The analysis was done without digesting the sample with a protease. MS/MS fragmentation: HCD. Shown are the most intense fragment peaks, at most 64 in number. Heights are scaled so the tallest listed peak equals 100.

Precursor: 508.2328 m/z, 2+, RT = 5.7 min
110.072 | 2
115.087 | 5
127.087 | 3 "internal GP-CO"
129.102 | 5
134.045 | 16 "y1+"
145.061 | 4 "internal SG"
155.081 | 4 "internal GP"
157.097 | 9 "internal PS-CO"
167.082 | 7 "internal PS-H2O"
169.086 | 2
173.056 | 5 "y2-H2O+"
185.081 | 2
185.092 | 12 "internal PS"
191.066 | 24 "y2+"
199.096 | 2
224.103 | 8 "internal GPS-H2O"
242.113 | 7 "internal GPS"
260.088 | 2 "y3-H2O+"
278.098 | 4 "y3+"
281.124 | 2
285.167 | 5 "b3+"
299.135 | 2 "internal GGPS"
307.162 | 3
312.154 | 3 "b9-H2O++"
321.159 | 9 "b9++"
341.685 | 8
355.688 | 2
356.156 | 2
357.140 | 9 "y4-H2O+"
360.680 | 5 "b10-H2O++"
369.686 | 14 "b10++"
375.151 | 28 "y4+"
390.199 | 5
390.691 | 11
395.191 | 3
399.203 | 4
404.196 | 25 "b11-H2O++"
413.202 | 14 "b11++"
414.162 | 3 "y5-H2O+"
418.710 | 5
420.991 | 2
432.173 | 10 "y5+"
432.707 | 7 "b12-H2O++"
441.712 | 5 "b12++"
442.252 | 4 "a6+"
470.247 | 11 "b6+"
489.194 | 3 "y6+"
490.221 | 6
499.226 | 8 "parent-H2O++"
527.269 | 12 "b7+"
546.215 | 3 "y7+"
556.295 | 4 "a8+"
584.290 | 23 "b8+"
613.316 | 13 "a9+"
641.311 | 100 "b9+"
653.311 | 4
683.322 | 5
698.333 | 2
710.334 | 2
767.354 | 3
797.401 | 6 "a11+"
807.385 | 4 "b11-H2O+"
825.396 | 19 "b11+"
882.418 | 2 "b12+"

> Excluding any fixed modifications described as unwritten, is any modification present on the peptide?
No, none.

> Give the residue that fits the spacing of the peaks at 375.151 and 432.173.
Spacing 57.022 -> glycine (G), residue mass 57.021.

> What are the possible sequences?
GARGGAGGGPSGD 99%